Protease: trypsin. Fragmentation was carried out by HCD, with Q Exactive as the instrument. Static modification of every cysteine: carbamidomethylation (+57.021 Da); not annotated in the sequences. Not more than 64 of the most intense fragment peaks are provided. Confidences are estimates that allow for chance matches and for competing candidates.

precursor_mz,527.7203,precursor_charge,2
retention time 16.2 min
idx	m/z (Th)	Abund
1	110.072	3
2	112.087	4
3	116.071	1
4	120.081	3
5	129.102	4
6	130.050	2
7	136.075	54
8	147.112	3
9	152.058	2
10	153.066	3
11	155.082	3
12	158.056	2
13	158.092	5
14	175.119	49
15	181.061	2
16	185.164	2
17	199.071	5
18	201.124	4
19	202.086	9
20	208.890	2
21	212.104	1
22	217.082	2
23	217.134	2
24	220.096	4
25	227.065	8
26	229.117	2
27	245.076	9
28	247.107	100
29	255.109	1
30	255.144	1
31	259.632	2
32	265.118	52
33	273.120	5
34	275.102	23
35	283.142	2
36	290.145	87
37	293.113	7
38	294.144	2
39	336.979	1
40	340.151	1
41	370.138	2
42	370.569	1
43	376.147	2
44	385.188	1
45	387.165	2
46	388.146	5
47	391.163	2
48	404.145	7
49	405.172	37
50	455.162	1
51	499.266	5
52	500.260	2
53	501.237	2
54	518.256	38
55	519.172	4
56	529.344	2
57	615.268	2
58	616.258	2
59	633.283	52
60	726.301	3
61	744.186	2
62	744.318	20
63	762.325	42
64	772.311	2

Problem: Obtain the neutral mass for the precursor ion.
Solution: 1053.426 Da, which is the difference m/z − 1.00728 multiplied by 2.

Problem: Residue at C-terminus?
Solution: Arginine [R].

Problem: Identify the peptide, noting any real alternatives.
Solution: EYEDLDDR
Estimated confidence: very strong, 99%

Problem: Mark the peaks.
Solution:
y1	175.119
y2	290.145
y3	405.172
y4	518.256
y4^2	259.632
y5	633.283
y6	762.325
b2	293.113
y1-17	158.092
y2-17	273.120
y3-18	387.165
y3-17	388.146
y5-18	615.268
y5-17	616.258
y6-18	744.318
b2-18	275.102
b3-18	404.145
b4-18	519.172
a2	265.118
DL-28 internal	201.124
ED-28 internal	217.082
ED-18 internal	227.065
DL internal	229.117
ED internal	245.076
imm. R-17	112.087
imm. Y	136.075

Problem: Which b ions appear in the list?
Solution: b2.